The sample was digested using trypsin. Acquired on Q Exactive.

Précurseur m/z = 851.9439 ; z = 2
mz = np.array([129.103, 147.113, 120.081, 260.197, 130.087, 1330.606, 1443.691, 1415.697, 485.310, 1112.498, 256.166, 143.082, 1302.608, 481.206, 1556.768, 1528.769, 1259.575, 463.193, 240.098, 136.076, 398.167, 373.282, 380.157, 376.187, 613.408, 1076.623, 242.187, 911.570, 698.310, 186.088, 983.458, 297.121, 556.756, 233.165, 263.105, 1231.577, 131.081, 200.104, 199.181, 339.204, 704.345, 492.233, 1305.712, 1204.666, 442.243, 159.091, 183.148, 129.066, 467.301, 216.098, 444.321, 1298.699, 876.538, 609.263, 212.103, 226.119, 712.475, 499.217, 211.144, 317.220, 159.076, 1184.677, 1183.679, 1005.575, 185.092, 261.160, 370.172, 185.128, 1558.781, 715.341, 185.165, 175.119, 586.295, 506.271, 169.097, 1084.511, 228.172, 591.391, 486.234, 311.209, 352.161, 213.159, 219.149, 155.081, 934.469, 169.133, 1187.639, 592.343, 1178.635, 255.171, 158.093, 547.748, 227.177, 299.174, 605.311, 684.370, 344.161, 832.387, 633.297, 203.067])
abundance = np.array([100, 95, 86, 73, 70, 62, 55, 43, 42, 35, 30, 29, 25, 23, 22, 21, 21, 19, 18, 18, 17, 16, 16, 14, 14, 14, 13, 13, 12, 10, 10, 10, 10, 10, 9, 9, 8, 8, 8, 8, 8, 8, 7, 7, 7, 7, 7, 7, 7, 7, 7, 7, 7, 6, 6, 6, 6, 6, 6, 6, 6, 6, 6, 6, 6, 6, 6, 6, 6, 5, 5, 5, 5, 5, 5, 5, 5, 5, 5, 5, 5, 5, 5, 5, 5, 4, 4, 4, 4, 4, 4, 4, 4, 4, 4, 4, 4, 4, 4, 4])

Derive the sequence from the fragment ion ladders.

The uncharged mass of the precursor at m/z 851.9439 (2+) is 1701.873 Da.

y series, C-terminal residue first, counted from water plus a proton (19.018):
y1 147.113: +128.095 = K
y2 260.197: +113.084 = L/I
y3 373.282: +113.085 = L/I
y4 444.321: +71.039 = A
y5 591.391: +147.070 = F
y7 876.538: +285.147 = possibly E + R, or V + W (order not shown)
y8 1005.575: +129.037 = E
y9 1076.623: +71.048 = A
y10 1204.666: +128.043 = Q
y11 1305.712: +101.046 = T
Going from the last y ion to the whole peptide (MH+): 397.17 = a gap (residues unknown)

Reading the b ions from the N-terminus, with a proton (1.007) as the start:
b ion 240.098: +239.091 = a gap (residues unknown)
b ion 297.121: +57.023 = G
b ion 398.167: +101.046 = T
b ion 499.217: +101.050 = T
b ion 698.310: +199.093 = possibly A + Q (order not shown)
b ion 983.458: +285.148 = possibly E + R, or V + W (order not shown)
b ion 1112.498: +129.040 = E
b ion 1259.575: +147.077 = F
b ion 1330.606: +71.031 = A
b ion 1443.691: +113.085 = L/I
b ion 1556.768: +113.077 = L/I
Last b -> MH+ - H2O (whole peptide): 128.10 = K

b 983.458 plus y 876.538 differs from the neutral mass plus two protons by 156.11 = R

The steps fix [gap 239.091]GTTQAEREFALLK, where a mass stands for residues that they leave open. L = Leu or Ile.

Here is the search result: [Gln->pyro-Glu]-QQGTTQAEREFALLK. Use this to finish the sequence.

[Gln->pyro-Glu]-QQ accounts for the 239.091 gap (calc. 239.091).
Its calculated mass is 1701.869 Da, and the precursor gives 1701.873.

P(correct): 0.99
Matched peaks:
m/z 120.081: immonium F
m/z 129.103: y1-H2O
m/z 130.087: y1-NH3
m/z 131.081: int. GT-CO
m/z 147.113: y1
m/z 158.093: int. QG-CO
m/z 159.076: int. GT
m/z 185.128: int. AL
m/z 186.088: int. QG
m/z 199.181: int. LL-CO
m/z 200.104: int. QA
m/z 212.103: a2
m/z 227.177: int. LL
m/z 240.098: b2
m/z 242.187: y2-H2O
m/z 260.197: y2
m/z 297.121: b3
m/z 370.172: a4
m/z 373.282: y3
m/z 380.157: b4-H2O
m/z 398.167: b4
m/z 444.321: y4
m/z 481.206: b5-H2O
m/z 486.234: int. AERE
m/z 492.233: b9++
m/z 499.217: b5
m/z 547.748: b10-H2O++
m/z 556.756: b10++
m/z 591.391: y5
m/z 609.263: b6-H2O
m/z 698.310: b7
m/z 876.538: y7
m/z 983.458: b9
m/z 1005.575: y8
m/z 1076.623: y9
m/z 1084.511: a10
m/z 1112.498: b10
m/z 1187.639: y10-NH3
m/z 1204.666: y10
m/z 1231.577: a11
m/z 1259.575: b11
m/z 1302.608: a12
m/z 1305.712: y11
m/z 1330.606: b12
m/z 1415.697: a13
m/z 1443.691: b13
m/z 1556.768: b14